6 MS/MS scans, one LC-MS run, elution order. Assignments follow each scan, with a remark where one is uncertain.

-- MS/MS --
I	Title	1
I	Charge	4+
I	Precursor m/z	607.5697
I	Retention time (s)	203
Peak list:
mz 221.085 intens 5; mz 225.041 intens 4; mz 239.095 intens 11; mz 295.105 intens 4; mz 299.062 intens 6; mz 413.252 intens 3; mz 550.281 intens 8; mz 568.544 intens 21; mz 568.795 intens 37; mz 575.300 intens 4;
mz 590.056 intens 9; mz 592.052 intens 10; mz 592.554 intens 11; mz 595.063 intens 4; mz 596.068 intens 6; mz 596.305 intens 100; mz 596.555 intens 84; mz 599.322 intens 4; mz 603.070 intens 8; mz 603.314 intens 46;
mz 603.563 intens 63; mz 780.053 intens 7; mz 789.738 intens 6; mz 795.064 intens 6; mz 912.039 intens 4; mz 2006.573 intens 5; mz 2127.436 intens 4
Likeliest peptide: unknown

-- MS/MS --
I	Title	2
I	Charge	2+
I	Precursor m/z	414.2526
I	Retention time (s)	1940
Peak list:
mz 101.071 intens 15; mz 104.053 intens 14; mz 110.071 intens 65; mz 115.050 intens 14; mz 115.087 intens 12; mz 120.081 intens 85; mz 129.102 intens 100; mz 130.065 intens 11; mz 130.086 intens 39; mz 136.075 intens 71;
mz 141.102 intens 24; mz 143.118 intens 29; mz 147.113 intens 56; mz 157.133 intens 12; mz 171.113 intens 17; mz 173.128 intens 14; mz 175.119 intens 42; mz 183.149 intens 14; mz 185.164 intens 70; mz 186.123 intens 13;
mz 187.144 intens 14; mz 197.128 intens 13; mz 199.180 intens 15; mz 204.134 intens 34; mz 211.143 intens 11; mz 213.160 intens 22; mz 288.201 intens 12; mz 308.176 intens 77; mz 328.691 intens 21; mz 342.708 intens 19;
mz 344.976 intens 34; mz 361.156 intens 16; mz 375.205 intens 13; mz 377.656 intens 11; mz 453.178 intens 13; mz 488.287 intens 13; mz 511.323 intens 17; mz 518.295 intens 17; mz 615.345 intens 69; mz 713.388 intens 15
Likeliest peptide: VLPSLNGK
Match probability: 0.70
Fragment annotation:
147.113,y1
204.134,y2
518.295,y5
615.345,y6
308.176,y6++
213.160,b2
129.102,y1-H2O
130.086,y1-NH3
186.123,y2-H2O
185.164,a2

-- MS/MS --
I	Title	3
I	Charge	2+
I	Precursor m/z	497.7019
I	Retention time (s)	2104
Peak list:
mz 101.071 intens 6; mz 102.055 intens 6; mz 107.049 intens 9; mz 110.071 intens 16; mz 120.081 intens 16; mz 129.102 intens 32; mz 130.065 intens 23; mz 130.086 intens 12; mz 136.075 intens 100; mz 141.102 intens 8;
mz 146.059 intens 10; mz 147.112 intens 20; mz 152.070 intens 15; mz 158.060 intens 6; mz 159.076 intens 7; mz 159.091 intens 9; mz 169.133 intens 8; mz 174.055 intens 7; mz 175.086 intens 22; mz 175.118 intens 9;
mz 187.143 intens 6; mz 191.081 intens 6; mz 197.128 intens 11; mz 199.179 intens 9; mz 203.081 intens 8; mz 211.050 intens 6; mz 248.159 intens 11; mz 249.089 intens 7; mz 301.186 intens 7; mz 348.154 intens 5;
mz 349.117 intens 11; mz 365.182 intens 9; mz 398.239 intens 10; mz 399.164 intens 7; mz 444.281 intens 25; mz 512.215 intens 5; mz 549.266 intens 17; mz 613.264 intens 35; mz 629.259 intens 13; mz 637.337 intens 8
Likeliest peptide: no confident match

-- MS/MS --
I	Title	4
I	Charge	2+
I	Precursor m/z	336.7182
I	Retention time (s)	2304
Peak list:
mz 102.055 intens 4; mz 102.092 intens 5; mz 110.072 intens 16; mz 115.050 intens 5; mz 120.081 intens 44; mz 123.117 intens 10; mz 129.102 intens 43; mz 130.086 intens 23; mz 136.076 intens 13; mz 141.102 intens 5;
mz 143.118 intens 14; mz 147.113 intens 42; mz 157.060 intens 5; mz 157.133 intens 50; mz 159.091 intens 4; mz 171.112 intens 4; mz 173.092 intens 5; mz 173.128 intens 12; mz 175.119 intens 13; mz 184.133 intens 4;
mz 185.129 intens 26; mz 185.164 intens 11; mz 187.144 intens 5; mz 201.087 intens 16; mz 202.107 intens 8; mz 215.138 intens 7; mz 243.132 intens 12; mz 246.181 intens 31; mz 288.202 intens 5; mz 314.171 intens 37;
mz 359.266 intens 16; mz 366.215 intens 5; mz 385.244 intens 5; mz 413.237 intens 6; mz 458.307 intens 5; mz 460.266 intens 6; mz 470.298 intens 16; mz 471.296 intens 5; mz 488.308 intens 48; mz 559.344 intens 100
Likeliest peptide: ITIGVGL
Match probability: 0.20
Next best: LTLGVGL, probability 0.20
The I/L forms fit the peaks equally well.
Fragment annotation (top candidate):
559.344,y6
215.138,b2
385.244,b4
171.112,y2-H2O
187.144,a2

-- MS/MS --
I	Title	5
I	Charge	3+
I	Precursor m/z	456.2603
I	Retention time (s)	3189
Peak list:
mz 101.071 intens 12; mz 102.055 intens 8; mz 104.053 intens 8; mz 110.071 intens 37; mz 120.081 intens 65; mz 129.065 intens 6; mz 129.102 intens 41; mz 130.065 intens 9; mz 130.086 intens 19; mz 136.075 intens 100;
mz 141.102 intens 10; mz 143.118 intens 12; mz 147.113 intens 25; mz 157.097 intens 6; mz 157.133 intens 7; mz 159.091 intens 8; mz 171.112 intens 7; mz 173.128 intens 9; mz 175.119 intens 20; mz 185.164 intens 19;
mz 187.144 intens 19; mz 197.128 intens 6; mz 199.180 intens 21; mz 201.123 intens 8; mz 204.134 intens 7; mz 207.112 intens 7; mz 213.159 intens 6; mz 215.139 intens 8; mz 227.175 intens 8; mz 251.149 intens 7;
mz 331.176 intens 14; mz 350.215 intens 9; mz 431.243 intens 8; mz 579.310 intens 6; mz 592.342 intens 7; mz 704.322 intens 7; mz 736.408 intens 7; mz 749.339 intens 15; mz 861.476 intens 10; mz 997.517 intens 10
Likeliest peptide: unknown

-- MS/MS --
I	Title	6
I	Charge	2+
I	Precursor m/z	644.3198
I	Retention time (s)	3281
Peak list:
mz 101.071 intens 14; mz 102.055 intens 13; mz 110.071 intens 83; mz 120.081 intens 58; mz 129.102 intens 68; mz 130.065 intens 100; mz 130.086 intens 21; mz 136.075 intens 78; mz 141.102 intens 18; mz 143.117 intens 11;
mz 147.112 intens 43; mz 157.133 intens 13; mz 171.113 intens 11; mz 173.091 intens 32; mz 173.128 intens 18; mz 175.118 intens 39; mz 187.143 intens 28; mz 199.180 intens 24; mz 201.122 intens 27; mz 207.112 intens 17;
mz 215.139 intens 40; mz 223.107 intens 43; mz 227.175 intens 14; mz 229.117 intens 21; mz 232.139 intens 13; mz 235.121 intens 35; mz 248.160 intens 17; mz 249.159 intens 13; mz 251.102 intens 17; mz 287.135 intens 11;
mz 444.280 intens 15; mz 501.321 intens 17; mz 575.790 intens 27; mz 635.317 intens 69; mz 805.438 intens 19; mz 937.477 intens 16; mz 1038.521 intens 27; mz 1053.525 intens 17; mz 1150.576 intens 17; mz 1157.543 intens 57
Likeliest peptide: HPWEDVLYTK
Match probability: 0.55
Fragment annotation:
147.112,y1
248.160,y2
1053.525,y8
1150.576,y9
575.790,y9++
235.121,b2
129.102,y1-H2O
130.086,y1-NH3
635.317,parent-H2O++
102.055,Imm-E
110.071,Imm-H
136.075,Imm-Y

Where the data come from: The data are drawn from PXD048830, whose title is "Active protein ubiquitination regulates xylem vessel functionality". Taxonomy: Arabidopsis thaliana. The sample: material: seedling; treatment: dexamethasone (DEX); dose: 10 uM; time: 6 h; medium: Murashige and Skoog medium; extract: ubiquitin remnant (K-ε-GG) peptide immunoprecipitation. Proteins were proteolysed with trypsin. The instrument in this experiment was Q Exactive Plus; ions were fragmented by HCD.